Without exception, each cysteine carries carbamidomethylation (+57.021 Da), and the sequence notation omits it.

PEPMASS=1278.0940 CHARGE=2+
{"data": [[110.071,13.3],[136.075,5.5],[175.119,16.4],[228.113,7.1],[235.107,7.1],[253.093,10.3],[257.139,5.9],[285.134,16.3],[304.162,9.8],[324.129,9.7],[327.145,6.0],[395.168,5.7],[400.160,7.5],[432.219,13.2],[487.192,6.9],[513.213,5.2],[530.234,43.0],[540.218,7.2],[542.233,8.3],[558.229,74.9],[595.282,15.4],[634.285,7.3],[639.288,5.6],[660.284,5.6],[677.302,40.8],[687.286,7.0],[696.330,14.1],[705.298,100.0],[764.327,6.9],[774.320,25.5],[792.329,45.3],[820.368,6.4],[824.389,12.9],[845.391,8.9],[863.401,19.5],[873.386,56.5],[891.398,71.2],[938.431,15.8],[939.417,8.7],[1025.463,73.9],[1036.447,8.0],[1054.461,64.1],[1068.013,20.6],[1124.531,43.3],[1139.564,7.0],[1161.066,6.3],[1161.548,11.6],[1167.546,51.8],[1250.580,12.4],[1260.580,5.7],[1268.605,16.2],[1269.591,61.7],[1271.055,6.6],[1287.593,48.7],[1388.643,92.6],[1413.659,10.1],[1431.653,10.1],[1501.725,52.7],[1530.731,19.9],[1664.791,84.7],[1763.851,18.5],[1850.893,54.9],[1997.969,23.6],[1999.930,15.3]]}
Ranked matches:
- YAADHFSVYITYVSNQTYQER (near certain)
Monoisotopic mass: 2554.1765 Da | Precursor error: -1.2 ppm | From protein: Ephexin-1 (NGEF, Q8N5V2) | Location: 355-375 | Precursor neutral mass: 2554.173 Da | Order not fixed by the main ion series: Y1-A2, A3-D4
Fragment matches: 175.119 y1, 304.162 y2, 432.219 y3, 595.282 y4, 696.330 y5, 824.389 y6, 938.431 y7, 1025.463 y8, 1124.531 y9, 1287.593 y10, 1388.643 y11, 1501.725 y12, 1664.791 y13, 1763.851 y14, 1850.893 y15, 1997.969 y16, 1068.013 y17++, 235.107 b2, 558.229 b5, 705.298 b6, 792.329 b7, 891.398 b8, 1054.461 b9, 1167.546 b10, 1431.653 b12, 1530.731 b13, 540.218 b5-H2O, 687.286 b6-H2O, 774.320 b7-H2O, 873.386 b8-H2O, 1036.447 b9-H2O, 1250.580 b11-H2O, 530.234 a5, 677.302 a6, 863.401 a8, 1269.591 parent-NH3++, 253.093 internal-DH, 257.139 internal-HF-CO, 285.134 internal-HF, 324.129 internal-ADH, 395.168 internal-AADH, 400.160 internal-DHF, 487.192 internal-DHFS, 110.071 imm H, 136.075 imm Y

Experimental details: Derived from Homo sapiens. Cleaved with trypsin. Fragment ions were generated by HCD.